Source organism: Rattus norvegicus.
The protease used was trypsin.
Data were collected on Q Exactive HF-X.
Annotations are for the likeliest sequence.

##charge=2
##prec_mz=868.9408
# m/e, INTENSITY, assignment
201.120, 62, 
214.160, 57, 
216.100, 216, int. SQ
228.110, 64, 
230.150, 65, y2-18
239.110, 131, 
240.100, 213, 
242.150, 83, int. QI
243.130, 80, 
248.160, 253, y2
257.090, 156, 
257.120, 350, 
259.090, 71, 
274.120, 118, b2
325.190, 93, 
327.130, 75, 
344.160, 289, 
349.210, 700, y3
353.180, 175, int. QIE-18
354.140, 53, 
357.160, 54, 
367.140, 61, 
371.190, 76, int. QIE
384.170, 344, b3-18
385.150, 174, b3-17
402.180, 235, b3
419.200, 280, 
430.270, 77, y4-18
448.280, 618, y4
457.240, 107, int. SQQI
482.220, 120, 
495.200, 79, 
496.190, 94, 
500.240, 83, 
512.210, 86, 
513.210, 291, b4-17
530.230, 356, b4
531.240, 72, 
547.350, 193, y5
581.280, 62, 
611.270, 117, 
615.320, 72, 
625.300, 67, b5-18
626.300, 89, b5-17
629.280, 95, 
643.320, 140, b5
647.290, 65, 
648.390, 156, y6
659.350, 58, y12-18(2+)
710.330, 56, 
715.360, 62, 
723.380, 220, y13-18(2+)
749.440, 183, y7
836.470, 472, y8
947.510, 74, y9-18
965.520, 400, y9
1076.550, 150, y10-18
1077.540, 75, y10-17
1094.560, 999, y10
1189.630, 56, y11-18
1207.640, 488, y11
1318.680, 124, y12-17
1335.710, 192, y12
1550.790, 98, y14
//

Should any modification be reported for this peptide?
No.

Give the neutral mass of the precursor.
1735.867 Da. Working: subtract the proton mass 1.00728 from the m/z, then multiply by 2.

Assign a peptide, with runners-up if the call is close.
WSQQIEESTTVVTTK (0.99)

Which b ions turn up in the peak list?
b2, b3, b4 and b5.

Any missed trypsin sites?
It has none.